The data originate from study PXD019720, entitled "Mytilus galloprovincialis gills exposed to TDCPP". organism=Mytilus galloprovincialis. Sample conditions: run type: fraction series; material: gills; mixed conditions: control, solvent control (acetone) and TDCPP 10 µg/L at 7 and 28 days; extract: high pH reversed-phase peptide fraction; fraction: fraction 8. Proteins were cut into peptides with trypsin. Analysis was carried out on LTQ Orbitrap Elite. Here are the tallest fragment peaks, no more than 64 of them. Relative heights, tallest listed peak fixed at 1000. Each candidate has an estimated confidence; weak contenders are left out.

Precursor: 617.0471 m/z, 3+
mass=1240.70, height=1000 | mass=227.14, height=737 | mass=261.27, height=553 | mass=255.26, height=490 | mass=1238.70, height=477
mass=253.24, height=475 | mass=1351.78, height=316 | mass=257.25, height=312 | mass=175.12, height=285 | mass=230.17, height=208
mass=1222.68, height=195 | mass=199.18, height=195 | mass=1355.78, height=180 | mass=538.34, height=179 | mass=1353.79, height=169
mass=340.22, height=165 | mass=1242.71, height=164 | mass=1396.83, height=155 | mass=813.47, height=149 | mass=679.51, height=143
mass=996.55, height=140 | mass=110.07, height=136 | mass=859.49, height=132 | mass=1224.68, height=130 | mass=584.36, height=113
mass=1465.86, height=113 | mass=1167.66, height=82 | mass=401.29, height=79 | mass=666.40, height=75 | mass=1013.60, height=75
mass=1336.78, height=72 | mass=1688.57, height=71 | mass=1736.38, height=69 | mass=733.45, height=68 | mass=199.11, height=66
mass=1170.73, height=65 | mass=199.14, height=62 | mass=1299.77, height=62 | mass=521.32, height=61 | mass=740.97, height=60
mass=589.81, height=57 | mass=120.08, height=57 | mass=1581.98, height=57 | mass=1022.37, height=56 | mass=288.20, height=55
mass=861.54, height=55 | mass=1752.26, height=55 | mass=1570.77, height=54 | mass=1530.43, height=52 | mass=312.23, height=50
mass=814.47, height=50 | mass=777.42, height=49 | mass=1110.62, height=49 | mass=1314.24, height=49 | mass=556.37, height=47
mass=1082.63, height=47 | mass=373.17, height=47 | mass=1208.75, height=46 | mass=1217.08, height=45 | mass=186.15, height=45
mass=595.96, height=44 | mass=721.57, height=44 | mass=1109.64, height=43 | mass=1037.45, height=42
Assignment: (ac)-ALILPEK(tmt)FQHILR
Assignment confidence: confident, 99%
Alternatives: -
Modifications: acetylation on the N-terminus and a TMT 6/10/11-plex tag on K7 | Elemental formula: C85[13C]4H146N21[15N]O20 | Calculated monoisotopic mass: 1848.1188 Da | Source protein: Small ribosomal subunit protein uS13 (MGAL_10B015393, A0A8B6G0N3) | Taxon: Mytilus galloprovincialis | Residues whose order the peaks leave open: A1-L2
Ion assignments: [(110.07, "imm H"), (120.08, "imm F"), (175.12, "y1"), (199.14, "a2"), (227.14, "b2"), (230.17, "intact tag"), (288.20, "y2"), (312.23, "a3"), (340.22, "b3"), (401.29, "y3"), (521.32, "y4-NH3"), (538.34, "y4"), (584.36, "internal-PEK(tmt)"), (666.40, "y5"), (813.47, "y6"), (859.49, "internal-PEK(tmt)FQ"), (996.55, "internal-PEK(tmt)FQH"), (1170.73, "y7"), (1299.77, "y8"), (1396.83, "y9")]